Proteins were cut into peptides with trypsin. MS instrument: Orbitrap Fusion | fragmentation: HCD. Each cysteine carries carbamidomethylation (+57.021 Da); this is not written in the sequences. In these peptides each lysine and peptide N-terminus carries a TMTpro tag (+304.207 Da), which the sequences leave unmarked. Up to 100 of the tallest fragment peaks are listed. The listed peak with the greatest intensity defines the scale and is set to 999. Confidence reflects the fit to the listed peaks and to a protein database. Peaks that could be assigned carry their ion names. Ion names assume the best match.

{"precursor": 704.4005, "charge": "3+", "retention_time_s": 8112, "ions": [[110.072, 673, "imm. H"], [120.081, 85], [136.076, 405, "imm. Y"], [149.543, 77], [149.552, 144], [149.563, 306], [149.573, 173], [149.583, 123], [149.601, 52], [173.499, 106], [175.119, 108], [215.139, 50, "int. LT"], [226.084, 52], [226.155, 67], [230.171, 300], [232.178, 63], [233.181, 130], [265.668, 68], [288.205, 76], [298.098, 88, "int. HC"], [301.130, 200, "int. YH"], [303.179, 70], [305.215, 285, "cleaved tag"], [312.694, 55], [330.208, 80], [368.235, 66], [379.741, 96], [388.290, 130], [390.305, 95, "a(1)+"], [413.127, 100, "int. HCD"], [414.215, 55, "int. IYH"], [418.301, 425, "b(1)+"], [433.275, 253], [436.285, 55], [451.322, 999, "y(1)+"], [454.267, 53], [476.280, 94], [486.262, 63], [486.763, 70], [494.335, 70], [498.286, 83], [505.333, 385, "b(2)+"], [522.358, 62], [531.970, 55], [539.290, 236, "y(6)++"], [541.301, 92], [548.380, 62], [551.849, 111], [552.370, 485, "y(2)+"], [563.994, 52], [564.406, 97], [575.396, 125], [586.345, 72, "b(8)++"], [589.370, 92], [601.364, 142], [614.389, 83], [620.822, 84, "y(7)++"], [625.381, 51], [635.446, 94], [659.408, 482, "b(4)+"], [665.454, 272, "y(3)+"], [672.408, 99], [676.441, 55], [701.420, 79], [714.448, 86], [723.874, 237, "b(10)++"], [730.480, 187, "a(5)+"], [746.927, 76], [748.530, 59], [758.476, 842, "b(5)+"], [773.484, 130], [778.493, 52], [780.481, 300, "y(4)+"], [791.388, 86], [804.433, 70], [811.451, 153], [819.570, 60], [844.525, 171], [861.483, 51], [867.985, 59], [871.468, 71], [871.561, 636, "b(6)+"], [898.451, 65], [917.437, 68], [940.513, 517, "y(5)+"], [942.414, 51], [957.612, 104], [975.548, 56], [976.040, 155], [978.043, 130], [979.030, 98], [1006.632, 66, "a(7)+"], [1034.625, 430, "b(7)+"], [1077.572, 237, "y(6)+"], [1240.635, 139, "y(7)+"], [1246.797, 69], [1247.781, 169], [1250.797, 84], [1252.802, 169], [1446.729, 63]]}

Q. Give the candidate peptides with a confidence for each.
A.
1. LSPGVIYHCDLTK (prob. 99%)